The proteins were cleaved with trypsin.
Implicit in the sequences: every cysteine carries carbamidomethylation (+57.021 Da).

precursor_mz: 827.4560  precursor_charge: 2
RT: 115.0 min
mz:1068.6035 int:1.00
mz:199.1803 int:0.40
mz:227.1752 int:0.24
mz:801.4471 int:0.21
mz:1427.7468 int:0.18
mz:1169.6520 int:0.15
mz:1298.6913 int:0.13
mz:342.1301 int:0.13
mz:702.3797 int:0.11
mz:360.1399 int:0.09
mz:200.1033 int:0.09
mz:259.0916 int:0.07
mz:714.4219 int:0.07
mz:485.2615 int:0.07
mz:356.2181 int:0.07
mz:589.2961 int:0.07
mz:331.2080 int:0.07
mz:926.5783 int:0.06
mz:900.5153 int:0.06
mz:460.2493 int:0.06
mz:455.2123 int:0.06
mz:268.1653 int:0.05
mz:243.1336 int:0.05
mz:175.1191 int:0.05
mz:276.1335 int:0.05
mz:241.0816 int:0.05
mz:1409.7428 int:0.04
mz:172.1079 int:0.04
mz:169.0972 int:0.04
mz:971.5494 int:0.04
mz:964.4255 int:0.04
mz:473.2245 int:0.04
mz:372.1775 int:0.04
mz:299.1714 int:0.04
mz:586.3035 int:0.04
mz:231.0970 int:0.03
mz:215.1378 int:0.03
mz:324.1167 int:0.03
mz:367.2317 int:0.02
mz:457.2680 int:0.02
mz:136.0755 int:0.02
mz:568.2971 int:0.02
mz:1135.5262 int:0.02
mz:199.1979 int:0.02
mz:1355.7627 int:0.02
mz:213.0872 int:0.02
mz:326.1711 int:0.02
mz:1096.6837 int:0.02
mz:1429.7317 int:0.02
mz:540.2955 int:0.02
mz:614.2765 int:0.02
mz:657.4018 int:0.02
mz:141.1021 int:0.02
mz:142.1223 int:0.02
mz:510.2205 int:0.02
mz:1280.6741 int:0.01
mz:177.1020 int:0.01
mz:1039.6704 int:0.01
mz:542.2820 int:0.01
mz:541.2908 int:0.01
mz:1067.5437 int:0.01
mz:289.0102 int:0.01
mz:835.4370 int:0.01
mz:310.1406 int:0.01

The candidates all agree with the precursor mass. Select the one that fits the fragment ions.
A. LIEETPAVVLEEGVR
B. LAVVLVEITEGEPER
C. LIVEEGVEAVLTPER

It's A: LIEETPAVVLEEGVR. Looking at matched b and y ions, we get 16 for A, 1 for B and 4 for C.

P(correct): 0.99
Labelled peaks:
1068.6035	y10
199.1803	a2
227.1752	b2
801.4471	y7
1427.7468	y13
1169.6520	y11
1298.6913	y12
342.1301	internal-EET-H2O
702.3797	y6
360.1399	internal-EET
259.0916	internal-EE
485.2615	b4
356.2181	b3
589.2961	y5
331.2080	y3
900.5153	y8
460.2493	y4
268.1653	internal-PAV
243.1336	internal-IE
175.1191	y1
241.0816	internal-EE-H2O
1409.7428	y13-H2O
169.0972	internal-PA
971.5494	y9
473.2245	internal-IEET
372.1775	internal-IEE
586.3035	b5
231.0970	internal-ET
215.1378	internal-IE-CO
367.2317	internal-PAVV
457.2680	a4
568.2971	b5-H2O
213.0872	internal-ET-H2O
141.1021	internal-PA-CO
1280.6741	y12-H2O